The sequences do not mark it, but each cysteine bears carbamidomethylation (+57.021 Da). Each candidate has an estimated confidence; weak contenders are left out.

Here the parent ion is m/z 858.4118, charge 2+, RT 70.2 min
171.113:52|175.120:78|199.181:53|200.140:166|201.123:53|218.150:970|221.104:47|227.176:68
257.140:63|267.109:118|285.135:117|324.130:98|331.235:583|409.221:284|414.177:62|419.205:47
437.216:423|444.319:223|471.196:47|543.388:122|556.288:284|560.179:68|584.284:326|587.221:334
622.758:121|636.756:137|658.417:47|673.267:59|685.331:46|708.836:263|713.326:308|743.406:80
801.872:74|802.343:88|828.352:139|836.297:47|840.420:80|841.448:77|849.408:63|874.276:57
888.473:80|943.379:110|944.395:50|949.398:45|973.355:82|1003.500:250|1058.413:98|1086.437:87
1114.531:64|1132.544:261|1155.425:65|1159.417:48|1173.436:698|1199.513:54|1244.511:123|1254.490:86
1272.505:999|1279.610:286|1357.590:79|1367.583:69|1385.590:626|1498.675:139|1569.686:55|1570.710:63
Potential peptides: {"LGEHFEN[Deamidated]DDDVIIAK": "firm, 99%"}
Mass error: +2.4 ppm
Matched intensity: 88%
Measured neutral mass: 1714.809 Da
Residues the ladder does not order: A14-K15
Interpreted peaks: b2 171.113 | int. II-CO 199.181 | y2-H2O 200.140 | y2-NH3 201.123 | y2 218.150 | int. II 227.176 | int. HF-CO 257.140 | int. EH 267.109 | int. HF 285.135 | int. GEH 324.130 | y3 331.235 | a4 409.221 | int. EHF 414.177 | b4-H2O 419.205 | b4 437.216 | y4 444.319 | y5 543.388 | a5 556.288 | b5 584.284 | b10++ 587.221 | b11++ 636.756 | y6 658.417 | a6 685.331 | y12++ 708.836 | b6 713.326 | y14++ 801.872 | b7 828.352 | precursor-H2O++ 849.408 | y8 888.473 | b8 943.379 | y9 1003.500 | b9 1058.413 | y10-H2O 1114.531 | y10 1132.544 | b10-H2O 1155.425 | b10 1173.436 | a11 1244.511 | b11-H2O 1254.490 | b11 1272.505 | y11 1279.610 | a12 1357.590 | b12-H2O 1367.583 | b12 1385.590 | b13 1498.675

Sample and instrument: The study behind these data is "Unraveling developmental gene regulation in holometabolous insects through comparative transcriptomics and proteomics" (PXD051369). In terms of species, the sample is from Bombyx mori. Recorded for this sample: material: whole animal; time: pupa, day 3 post-pupation; stage: pupa. Digestion: trypsin. Acquired on Orbitrap Exploris 480 with HCD.